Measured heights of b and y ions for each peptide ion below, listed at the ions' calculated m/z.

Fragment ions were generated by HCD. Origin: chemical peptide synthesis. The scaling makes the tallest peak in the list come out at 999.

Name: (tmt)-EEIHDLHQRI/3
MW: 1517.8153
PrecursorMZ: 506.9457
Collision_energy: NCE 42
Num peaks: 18
132.102 10 y1
277.164 125 y4++
288.203 42 y2
333.706 21 y5++
359.213 219 b1
369.703 94 b4++
391.219 52 y6++
416.262 156 y3
427.216 229 b5++
459.749 52 y7++
488.255 999 b2
553.320 375 y4
601.339 572 b3
666.405 177 y5
738.398 31 b4
781.432 177 y6
853.425 114 b5
918.490 42 y7

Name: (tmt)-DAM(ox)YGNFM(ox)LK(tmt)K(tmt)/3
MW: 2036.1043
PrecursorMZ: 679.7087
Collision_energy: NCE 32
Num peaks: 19
345.197 999 b1
367.270 250 y2++
376.276 999 y1
416.234 375 b2
423.812 375 y3++
497.330 250 y4++
563.270 375 b3
570.864 250 y5++
627.886 125 y6++
656.397 375 y7++
726.333 125 b4
733.534 375 y2
737.928 500 y8++
811.446 125 y9++
831.425 375 b10++
846.618 375 y3
846.965 375 y10++
897.397 375 b6
1044.466 125 b7

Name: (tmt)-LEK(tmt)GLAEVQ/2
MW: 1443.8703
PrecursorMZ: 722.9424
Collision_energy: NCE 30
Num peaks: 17
147.076 80 y1
246.145 50 y2
343.254 40 b1
443.792 20 b4++
472.297 40 b2
500.334 110 b5++
535.852 170 b6++
600.374 999 b7++
649.908 849 b8++
829.555 30 b3
886.576 10 b4
973.588 50 y7
999.660 30 b5
1070.697 40 b6
1102.631 50 y8
1199.740 110 b7
1298.808 50 b8

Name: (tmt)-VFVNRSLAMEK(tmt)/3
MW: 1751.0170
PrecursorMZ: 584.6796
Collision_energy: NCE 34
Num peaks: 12
329.239 400 b1
376.276 599 y1
423.263 599 b5++
466.779 200 b6++
476.307 400 b2
505.318 599 y2
575.375 400 b3
636.359 799 y3
688.882 400 b10++
707.396 799 y4
712.400 999 y10++
907.512 200 y6

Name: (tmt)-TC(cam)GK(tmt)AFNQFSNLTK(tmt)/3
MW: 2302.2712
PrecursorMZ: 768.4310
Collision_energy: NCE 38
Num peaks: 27
331.218 310 b1
376.276 979 y1
453.268 230 b4++
477.323 959 y2
488.786 330 b5++
491.249 150 b2
562.320 410 b6++
590.407 430 y3
619.342 899 b7++
683.371 999 b8++
704.450 360 y4
756.905 370 b9++
791.482 789 y5
800.421 330 b10++
857.443 629 b11++
905.528 160 b4
907.022 100 y12++
913.985 110 b12++
938.551 390 y6
964.509 60 b13++
976.565 50 b5
987.038 110 y13++
1123.633 70 b6
1180.652 120 y8
1237.676 60 b7
1327.721 70 y9
1398.758 50 y10

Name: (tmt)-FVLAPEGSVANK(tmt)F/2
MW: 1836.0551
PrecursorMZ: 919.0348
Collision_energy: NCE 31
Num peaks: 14
377.239 360 b1
476.307 519 b2
523.344 80 y2
589.391 599 b3
637.387 80 y3
660.428 999 b4
708.424 120 y4
836.495 160 b12++
886.524 40 b6
951.546 120 y7
1177.641 639 y9
1248.679 240 y10
1361.763 120 y11
1460.831 40 y12

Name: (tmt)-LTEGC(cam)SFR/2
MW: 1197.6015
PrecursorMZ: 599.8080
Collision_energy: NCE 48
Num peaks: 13
175.119 999 y1
322.187 140 y2
343.254 460 b1
409.219 90 y3
444.302 350 b2
569.250 40 y4
573.345 300 b3
626.271 260 y5
630.366 300 b4
755.314 50 y6
790.397 100 b5
856.362 60 y7
877.429 20 b6

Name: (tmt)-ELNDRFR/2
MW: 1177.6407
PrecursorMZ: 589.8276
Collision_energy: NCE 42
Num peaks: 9
175.119 999 y1
322.187 539 y2
359.213 619 b1
429.238 300 b5++
472.297 370 b2
478.288 410 y3
502.772 210 b6++
586.340 230 b3
701.367 759 b4

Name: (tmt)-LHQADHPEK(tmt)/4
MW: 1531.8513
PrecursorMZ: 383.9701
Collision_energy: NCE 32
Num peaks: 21
240.660 140 b2++
301.689 769 y3++
304.690 210 b3++
311.170 10 b6+++
340.208 60 b4++
343.254 569 b1
370.219 90 y4++
376.276 729 y1
397.542 40 y8+++
397.722 370 b5++
427.732 30 y5++
463.251 120 y6++
466.251 140 b6++
480.313 450 b2
505.318 999 y2
527.280 50 y7++
602.371 669 y3
608.372 120 b3
679.409 120 b4
739.430 20 y4
794.436 509 b5

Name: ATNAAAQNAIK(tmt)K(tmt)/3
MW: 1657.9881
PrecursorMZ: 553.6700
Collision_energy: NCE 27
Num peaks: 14
173.092 80 b2
287.135 100 b3
358.172 200 b4
367.270 100 y2++
376.276 60 y1
423.812 130 y3++
429.209 140 b5
459.331 180 y4++
516.352 340 y5++
580.382 420 y6++
615.900 999 y7++
651.419 809 y8++
686.937 310 y9++
743.959 300 y10++

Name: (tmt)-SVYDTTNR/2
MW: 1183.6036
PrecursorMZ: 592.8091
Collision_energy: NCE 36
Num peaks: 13
175.119 709 y1
289.162 40 y2
317.202 180 b1
390.210 50 y3
416.271 230 b2
491.257 819 y4
579.334 170 b3
606.284 70 y5
694.361 999 b4
769.348 140 y6
795.409 170 b5
868.416 150 y7
896.456 120 b6

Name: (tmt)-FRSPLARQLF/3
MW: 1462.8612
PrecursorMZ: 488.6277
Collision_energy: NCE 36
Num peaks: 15
166.086 591 y1
267.173 999 b2++
279.170 98 y2
310.690 281 b3++
377.239 225 b1
415.758 310 b5++
451.276 352 b6++
529.327 802 b7++
544.322 70 y9++
563.330 197 y4
634.367 802 y5
747.451 422 y6
844.504 971 y7
901.546 141 b6
931.536 422 y8

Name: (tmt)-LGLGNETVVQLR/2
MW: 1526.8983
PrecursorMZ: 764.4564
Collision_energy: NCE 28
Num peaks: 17
175.119 500 y1
343.254 999 b1
400.276 260 b2
513.360 529 b3
515.330 160 y4
570.381 120 b4
715.446 440 y6
813.467 380 b6
844.489 160 y7
914.514 150 b7
1013.583 430 b8
1015.553 490 y9
1112.651 270 b9
1128.637 150 y10
1185.659 809 y11
1240.710 180 b10
1353.794 330 b11

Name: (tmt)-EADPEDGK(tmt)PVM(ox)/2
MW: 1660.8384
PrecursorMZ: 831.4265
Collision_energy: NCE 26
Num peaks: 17
166.053 10 y1
359.213 70 b1
362.174 70 y3
430.250 60 b2
545.277 999 b3
559.292 10 y8++
650.843 300 b8++
699.369 20 b9++
748.904 340 b10++
771.372 30 b5
776.454 390 y5
886.399 460 b6
891.481 40 y6
1117.576 649 y8
1232.603 30 y9
1300.678 70 b8
1303.640 30 y10